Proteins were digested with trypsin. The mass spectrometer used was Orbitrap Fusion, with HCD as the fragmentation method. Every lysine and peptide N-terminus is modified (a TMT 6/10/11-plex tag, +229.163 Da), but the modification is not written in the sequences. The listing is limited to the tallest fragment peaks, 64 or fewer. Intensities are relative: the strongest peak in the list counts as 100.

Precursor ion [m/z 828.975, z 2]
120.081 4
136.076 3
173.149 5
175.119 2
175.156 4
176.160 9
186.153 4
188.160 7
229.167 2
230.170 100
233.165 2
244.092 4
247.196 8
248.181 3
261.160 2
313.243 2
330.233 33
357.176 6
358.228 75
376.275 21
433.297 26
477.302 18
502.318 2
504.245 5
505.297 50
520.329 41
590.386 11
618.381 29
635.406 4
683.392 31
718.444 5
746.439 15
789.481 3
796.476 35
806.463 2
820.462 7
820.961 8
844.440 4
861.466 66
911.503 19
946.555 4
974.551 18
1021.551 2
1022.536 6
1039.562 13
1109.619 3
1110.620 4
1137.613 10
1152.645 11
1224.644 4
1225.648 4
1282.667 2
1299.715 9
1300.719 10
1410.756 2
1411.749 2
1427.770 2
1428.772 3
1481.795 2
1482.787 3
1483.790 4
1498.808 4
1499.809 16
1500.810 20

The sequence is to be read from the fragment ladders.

The precursor ion at m/z 828.975 carries charge 2+, so its neutral mass is 1655.935 Da.

Reading from the C-terminal end, the y series starts at water plus a proton (19.018):
y1 376.275: +357.257 = K(+229.16)
y2 433.297: +57.022 = G
y3 520.329: +87.032 = S
y4 683.392: +163.063 = Y
y5 796.476: +113.084 = L/I
y6 911.503: +115.027 = D
y7 1039.562: +128.059 = Q
y8 1152.645: +113.083 = L/I
y9 1299.715: +147.070 = F
End of the y ladder to MH+: 357.23 = Q with the terminal +229.16

b ladder, read from the N-terminal end, beginning with a proton (1.007):
b1 358.228: +357.221 = Q with the terminal +229.16
b2 505.297: +147.069 = F
b3 618.381: +113.084 = L/I
b4 746.439: +128.058 = Q
b5 861.466: +115.027 = D
b6 974.551: +113.085 = L/I
b7 1137.613: +163.062 = Y
b8 1224.644: +87.031 = S
From the last b ion to the whole peptide (MH+ - H2O): 414.29 = a gap that could be G + K(+229.16)

The spectrum matches QFLQDLYSGK, whose calculated mass is 1655.929 Da. The steps do not tell L from I, so the letters chosen there are not shown by the ladders.

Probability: 0.99
Fragment ions: 376.275: y1; 433.297: y2; 520.329: y3; 683.392: y4; 796.476: y5; 911.503: y6; 1039.562: y7; 1152.645: y8; 1299.715: y9; 358.228: b1; 505.297: b2; 618.381: b3; 746.439: b4; 861.466: b5; 974.551: b6; 1137.613: b7; 1224.644: b8; 502.318: y3-H2O; 1021.551: y7-H2O; 1022.536: y7-NH3; 844.440: b5-NH3; 330.233: a1; 477.302: a2; 590.386: a3; 718.444: a4; 946.555: a6; 1109.619: a7; 820.462: precursor-NH3^2+; 233.165: internal FL-CO; 244.092: internal QD; 261.160: internal FL; 357.176: internal LQD; 504.245: internal FLQD; 120.081: F immonium; 136.076: Y immonium; 230.170: cleaved tag; 820.961: precursor-NH3^2+ 13C; 1225.648: b8 13C; 1300.719: y9 13C